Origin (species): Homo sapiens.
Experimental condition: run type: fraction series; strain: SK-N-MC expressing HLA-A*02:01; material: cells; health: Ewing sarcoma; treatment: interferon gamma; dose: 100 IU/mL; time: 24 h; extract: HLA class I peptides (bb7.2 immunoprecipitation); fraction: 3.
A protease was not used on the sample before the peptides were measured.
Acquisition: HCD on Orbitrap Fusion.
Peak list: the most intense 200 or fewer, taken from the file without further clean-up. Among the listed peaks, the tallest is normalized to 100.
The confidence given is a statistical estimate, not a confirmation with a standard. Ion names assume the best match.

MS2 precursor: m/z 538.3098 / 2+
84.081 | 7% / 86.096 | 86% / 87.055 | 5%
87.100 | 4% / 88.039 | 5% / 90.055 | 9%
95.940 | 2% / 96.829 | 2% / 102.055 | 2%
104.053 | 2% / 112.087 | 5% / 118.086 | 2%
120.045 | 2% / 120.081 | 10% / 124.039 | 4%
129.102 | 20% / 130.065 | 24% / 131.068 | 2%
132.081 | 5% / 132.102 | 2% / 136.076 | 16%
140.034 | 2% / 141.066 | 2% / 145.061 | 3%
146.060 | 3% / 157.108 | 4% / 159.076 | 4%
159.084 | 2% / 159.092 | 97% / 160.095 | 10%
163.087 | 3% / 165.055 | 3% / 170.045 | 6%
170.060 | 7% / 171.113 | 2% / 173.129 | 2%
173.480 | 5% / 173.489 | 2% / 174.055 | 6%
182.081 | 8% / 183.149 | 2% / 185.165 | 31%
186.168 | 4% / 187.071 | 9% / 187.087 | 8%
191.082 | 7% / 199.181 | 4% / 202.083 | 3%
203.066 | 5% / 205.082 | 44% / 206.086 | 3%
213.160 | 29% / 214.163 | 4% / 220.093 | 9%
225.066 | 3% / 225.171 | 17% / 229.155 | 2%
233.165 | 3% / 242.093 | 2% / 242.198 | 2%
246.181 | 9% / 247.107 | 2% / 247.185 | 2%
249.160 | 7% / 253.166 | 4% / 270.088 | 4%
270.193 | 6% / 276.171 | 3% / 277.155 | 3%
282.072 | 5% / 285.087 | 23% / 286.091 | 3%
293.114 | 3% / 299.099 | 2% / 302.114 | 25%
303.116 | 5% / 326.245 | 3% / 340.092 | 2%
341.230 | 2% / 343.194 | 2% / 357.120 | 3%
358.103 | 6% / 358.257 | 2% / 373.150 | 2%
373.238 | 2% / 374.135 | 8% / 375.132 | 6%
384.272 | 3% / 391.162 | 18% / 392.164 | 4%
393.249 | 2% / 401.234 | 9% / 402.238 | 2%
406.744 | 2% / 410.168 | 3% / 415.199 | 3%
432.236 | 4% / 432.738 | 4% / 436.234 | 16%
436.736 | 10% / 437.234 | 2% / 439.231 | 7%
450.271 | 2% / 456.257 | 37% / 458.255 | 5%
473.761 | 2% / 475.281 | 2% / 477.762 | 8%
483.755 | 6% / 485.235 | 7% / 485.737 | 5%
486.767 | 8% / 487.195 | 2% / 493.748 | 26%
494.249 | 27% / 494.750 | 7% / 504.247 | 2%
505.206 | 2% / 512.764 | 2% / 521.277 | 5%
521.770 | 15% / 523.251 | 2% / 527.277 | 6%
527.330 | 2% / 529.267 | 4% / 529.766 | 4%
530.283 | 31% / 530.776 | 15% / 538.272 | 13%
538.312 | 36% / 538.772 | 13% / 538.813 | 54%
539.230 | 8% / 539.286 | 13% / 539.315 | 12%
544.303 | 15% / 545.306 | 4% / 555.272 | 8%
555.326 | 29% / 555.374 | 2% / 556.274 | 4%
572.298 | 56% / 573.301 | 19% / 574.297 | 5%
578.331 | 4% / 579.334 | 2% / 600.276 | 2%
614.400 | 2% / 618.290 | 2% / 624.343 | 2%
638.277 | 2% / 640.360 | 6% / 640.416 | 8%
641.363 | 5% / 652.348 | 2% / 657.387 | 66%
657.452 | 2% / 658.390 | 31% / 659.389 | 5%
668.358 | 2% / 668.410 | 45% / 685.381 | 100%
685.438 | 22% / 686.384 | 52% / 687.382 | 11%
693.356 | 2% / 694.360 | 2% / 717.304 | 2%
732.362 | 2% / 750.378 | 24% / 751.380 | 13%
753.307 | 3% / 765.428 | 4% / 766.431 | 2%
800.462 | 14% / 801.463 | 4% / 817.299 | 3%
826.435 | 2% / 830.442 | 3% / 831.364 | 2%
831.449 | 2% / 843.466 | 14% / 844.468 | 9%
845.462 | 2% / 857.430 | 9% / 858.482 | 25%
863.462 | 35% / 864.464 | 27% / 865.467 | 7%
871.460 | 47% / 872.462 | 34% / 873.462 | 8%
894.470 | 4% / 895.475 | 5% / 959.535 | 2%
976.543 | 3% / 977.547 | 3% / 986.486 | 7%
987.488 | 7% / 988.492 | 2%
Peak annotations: 118.086 y1, 246.181 y2, 393.249 y3, 450.271 y4, 578.331 y6, 693.356 y7, 750.378 y8, 863.462 y9, 432.236 y9++, 976.543 y10, 213.160 b2, 326.245 b3, 830.442 b9, 229.155 y2-NH3, 732.362 y8-H2O, 185.165 a2, 538.312 precursor++, 84.081 imm K-NH3, 86.096 imm L/I, 88.039 imm D, 120.081 imm F, 87.100 imm L/I isotope, 186.168 a2 isotope, 214.163 b2 isotope, 247.185 y2 isotope, 432.738 y9++ isotope, 579.334 y6 isotope, 751.380 y8 isotope, 831.449 b9 isotope, 864.464 y9 isotope, 865.467 y9 2nd isotope, 977.547 y10 isotope
Likeliest peptide: VLIGDGAGFKV
Confidence: 95%
Elemental formula: C50H82N12O14 | Calculated mass: 1074.6073 Da | Error: -2.1 ppm | Intensity explained: 18% | Bond coverage: 9 of 10 | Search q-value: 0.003 | Neutral mass: 1074.605 Da | Stretches of unproven order: G6-A7
Further peaks fit a co-eluting peptide: RIMGNIWDA, 2+, precursor 538.27. Ions: 90.055 y1, 205.082 y2, 270.193 b2, 391.162 y3, 401.234 b3, 458.255 b4, 504.247 y4, 572.298 b5, 618.290 y5, 685.381 b6, 871.460 b7, 986.486 b8